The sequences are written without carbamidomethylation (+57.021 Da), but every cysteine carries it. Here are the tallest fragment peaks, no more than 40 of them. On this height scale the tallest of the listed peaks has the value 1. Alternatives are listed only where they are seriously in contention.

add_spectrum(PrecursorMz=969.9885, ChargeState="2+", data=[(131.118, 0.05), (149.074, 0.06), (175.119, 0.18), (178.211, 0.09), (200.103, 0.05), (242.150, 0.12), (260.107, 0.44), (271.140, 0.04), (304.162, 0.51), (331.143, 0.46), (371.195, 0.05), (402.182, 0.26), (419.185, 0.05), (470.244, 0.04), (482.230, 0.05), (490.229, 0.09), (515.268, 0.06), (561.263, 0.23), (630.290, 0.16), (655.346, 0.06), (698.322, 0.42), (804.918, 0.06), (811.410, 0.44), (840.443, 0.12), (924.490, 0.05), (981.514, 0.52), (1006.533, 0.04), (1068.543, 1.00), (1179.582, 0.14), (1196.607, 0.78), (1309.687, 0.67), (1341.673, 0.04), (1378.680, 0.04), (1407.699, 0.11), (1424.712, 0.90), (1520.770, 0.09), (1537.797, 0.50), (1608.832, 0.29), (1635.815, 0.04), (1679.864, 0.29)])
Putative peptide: MQAALDLQSGILHAADER, near certain
Molecular formula: C81H135N25O28S | Error: -0.2 ppm | Precursor neutral mass: 1937.962 Da
Fragment assignments: {"y1": 175.119, "y2": 304.162, "y3": 419.185, "y4": 490.229, "y5": 561.263, "y6": 698.322, "y7": 811.410, "y8": 924.490, "y9": 981.514, "y10": 1068.543, "y11": 1196.607, "y12": 1309.687, "y12²⁺": 655.346, "y13": 1424.712, "y14": 1537.797, "y15": 1608.832, "y15²⁺": 804.918, "y16": 1679.864, "y16²⁺": 840.443, "b2": 260.107, "b3": 331.143, "b4": 402.182, "b5": 515.268, "b6": 630.290, "b15": 1520.770, "b16": 1635.815, "y11-NH3": 1179.582, "y13-NH3": 1407.699, "QA internal": 200.103, "LQ internal": 242.150, "QAA internal": 271.140, "AALD internal": 371.195}

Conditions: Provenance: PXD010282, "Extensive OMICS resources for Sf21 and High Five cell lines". Species in the dataset: Spodoptera frugiperda and Trichoplusia ni. Conditions of this sample: strain: High Five; material: cells; extract: tryptic peptides, high pH reversed-phase prefractionated; method: MaxQuant Andromeda peak list, HCD FTMS. The proteins had been digested by trypsin. The peak lists were processed by MaxQuant, which moves fragments of known charge to their 1+ m/z.